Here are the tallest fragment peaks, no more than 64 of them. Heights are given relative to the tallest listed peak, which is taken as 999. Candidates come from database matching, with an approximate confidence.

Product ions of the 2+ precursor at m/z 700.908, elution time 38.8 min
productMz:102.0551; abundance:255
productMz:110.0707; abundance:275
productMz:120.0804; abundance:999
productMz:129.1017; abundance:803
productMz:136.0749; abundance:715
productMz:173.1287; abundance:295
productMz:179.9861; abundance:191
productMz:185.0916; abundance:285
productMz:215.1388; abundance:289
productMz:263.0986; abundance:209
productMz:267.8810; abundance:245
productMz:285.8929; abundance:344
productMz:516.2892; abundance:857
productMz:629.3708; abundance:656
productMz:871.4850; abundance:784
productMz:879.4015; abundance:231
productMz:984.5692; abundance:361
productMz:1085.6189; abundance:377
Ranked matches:
#1 TTLTLELIAAAQR (0.90)
Calculated monoisotopic mass: 1399.8035 Da
Intensity explained: 47%
Bonds covered: 5 of 12
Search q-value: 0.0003
Protein match: Protein RecA (recA, P45383)
Position in protein: 72-84
Organism: Vibrio cholerae
Precursor neutral mass: 1399.801 Da
Ion assignments:
516.29: y(5)
629.37: y(6)
871.49: y(8)
984.57: y(9)
1085.62: y(10)
185.09: b(2)-H2O
215.14: internal-TL
102.06: imm(E)

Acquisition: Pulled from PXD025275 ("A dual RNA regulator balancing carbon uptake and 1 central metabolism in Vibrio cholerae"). The sample was obtained from Vibrio cholerae O1 biovar El Tor str. N16961. Sample details: material: cell lysate immunoprecipitate; genotype: wild type with empty vector control; treatment: anti-FLAG pull-down; medium: LB; time: mid-log phase. The protease used was trypsin. Spectra from Q Exactive Plus, fragmentation method HCD.